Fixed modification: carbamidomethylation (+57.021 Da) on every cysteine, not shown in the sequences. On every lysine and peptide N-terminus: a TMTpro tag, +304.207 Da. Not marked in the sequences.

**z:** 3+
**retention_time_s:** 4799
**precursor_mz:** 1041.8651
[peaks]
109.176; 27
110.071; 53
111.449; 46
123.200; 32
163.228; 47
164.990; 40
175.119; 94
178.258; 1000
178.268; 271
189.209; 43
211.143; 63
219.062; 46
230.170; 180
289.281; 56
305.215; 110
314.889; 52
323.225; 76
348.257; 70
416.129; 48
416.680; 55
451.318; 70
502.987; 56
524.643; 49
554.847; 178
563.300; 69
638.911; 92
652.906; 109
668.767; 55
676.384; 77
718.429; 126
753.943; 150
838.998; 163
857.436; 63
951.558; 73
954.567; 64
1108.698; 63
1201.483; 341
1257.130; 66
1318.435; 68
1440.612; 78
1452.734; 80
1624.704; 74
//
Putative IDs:
1. EEIKPVMALGM[+15.9949]VPMCSYQMER, 90%
Elemental formula: C122[13C]14H225N29[15N]4O39S5
Theoretical neutral mass: 3122.5592 Da
Explained intensity: 33%
Protein match: Carnitine O-palmitoyltransferase 1, muscle isoform (Cpt1b, Q924X2)
Residues: 291-311
Order not shown by the fragments: E1-E2, P5-V6, L9-G10, M11-V12, P13-E20
Fragment annotation: {"175.119": "y1+", "305.215": "tag ion", "554.847": "b4++", "563.300": "b2+", "652.906": "b6++", "676.384": "b3+", "718.429": "b7++", "753.943": "b8++", "838.998": "b10++", "1201.483": "y9+", "1440.612": "y12-CH4SO+"}

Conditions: The material is from Mus musculus. The sample: material: heart. Protease for the digest: trypsin. How were the spectra acquired? On Orbitrap Fusion Lumos, using HCD.